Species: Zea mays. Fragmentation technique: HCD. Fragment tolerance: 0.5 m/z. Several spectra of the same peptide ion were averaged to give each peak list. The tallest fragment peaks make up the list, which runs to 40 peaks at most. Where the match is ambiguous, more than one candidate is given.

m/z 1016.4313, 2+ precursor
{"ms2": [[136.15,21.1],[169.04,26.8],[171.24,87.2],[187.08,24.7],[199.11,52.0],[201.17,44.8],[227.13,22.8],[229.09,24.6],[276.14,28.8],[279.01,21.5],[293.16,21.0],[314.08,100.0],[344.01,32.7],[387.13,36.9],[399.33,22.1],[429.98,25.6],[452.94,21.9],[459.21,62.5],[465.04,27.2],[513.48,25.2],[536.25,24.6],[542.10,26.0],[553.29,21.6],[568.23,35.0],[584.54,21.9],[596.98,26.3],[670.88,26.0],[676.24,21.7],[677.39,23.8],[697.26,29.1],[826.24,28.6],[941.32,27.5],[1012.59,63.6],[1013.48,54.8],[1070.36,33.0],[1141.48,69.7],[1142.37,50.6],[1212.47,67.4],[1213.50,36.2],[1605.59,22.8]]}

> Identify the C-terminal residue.
K, lysine.

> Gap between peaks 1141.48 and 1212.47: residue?
Difference 70.99, in line with alanine (A) (residue mass 71.04).

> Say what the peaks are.
276.14: y2+ +EK
568.23: y4+ +YE
697.26: y5+ +E
826.24: y6+ +E
941.32: y7+ +D
1070.36: y8+ +E
1141.48: y9+ +A
1212.47: y10+ +A
1605.59: y13+ +DDY
199.11: b2+ +VV
314.08: b3+ +D
542.10: b5+ +LD
387.13: y3-H2O+
171.24: a2+
399.33: a4+
136.15: Imm-Y
1142.37: y9+ isotope
1213.50: y10+ isotope

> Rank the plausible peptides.
VVDLDDYAAEDEEYEEK
How sure: firm

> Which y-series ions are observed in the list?
y2, y4, y5, y6, y7, y8, y9, y10 and y13.

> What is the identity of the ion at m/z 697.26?
m/z 697.26 is identified as y5+, representing the last 5 residues (EYEEK), charge 1+.

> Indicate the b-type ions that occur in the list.
b2, b3 and b5.